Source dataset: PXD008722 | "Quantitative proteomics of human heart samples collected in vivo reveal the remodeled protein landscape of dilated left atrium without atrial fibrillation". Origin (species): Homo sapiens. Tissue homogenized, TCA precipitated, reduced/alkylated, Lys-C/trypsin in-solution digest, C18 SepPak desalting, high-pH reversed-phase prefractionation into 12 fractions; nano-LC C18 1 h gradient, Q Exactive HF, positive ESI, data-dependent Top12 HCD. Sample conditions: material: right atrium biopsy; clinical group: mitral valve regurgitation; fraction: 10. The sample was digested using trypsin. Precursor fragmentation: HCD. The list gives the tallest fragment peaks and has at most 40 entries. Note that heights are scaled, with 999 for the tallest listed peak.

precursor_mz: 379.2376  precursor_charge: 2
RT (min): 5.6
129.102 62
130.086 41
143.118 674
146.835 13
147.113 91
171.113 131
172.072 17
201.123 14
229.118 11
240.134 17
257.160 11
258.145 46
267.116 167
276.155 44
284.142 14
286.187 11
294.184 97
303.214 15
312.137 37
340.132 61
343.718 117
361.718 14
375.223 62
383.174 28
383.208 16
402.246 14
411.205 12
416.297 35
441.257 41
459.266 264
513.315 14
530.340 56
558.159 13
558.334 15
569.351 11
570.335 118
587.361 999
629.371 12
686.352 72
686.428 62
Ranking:
* AVGNLRK - very strong
Elemental formula: C32H60N12O9
Calculated mass: 756.4606 Da
Precursor mass error: +0.0 ppm
Backbone bonds with an ion: 6 of 6
Source protein: Serotransferrin (TF, P02787)
Position in protein: 677-683
Organism: Homo sapiens
Measured neutral mass: 756.461 Da
Order taken from the database: none
Fragment ions: 587.361: y5; 143.118: a2; 171.113: b2; 570.335: y5-NH3; 343.718: y6^2+; 294.184: y5^2+; 147.113: y1; 686.428: y6; 129.102: y1-H2O; 530.340: y4; 441.257: GNLR internal; 130.086: y1-NH3; 416.297: y3; 172.072: GN internal; 303.214: y2; 513.315: y4-NH3; 286.187: y2-NH3; 257.160: y4-NH3^2+